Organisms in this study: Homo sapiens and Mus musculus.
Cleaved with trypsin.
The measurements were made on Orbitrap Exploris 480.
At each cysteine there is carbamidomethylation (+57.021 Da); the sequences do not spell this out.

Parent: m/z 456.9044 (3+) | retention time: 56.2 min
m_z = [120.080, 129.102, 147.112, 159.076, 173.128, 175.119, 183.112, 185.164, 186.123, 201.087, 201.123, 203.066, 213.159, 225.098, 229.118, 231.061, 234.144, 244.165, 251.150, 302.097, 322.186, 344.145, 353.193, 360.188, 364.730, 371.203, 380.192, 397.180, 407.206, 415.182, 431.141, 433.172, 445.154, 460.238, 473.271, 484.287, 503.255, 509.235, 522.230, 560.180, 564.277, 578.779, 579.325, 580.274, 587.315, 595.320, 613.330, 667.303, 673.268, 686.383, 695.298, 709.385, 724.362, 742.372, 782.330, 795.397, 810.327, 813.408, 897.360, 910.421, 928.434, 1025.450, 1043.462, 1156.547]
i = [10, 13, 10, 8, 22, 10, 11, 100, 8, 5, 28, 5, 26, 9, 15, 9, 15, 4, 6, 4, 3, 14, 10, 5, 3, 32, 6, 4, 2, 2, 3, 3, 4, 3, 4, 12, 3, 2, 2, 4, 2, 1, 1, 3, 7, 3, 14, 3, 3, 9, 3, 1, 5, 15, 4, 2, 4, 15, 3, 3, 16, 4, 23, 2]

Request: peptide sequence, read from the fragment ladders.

The 3+ precursor ion, m/z 456.9044, has neutral mass 1367.691 Da.

y ladder as read from the C-terminus, with water plus a proton (19.018) as the base:
y1 147.112: +128.094 = K
y2 234.144: +87.032 = S
y3 371.203: +137.059 = H
y4 484.287: +113.084 = L/I
y5 613.330: +129.043 = E
y6 742.372: +129.042 = E
y7 813.408: +71.036 = A
y8 928.434: +115.026 = D
y9 1043.462: +115.028 = D
y10 1156.547: +113.085 = L/I
Step from the final y ion to the whole peptide (MH+): 212.15 = a gap that could be L/I + V

From these steps alone: [212.15 Da]LDDAEELHSK. Read L as L or I.

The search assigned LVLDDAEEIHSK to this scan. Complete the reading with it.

212.15 = LV (calculated 212.152)
Whole peptide: calculated 1367.693 Da, measured 1367.691.

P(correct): 99%
Annotation: 129.10 -> y1-H2O, 147.11 -> y1, 185.16 -> a2, 201.09 -> AE internal, 201.12 -> LD-CO internal, 203.07 -> DD-CO internal, 213.16 -> b2, 225.10 -> HS internal, 229.12 -> LD internal, 231.06 -> DD internal, 234.14 -> y2, 251.15 -> IH internal, 302.10 -> DDA internal, 344.15 -> LDD internal, 353.19 -> y3-H2O, 371.20 -> y3, 380.19 -> EIH internal, 407.21 -> y7²⁺, 415.18 -> LDDA internal, 431.14 -> DDAE internal, 445.15 -> DAEE internal, 484.29 -> y4, 509.24 -> EEIH internal, 522.23 -> y9²⁺, 578.78 -> y10²⁺, 595.32 -> y5-H2O, 613.33 -> y5, 724.36 -> y6-H2O, 742.37 -> y6, 795.40 -> y7-H2O, 813.41 -> y7, 910.42 -> y8-H2O, 928.43 -> y8, 1025.45 -> y9-H2O, 1043.46 -> y9, 1156.55 -> y10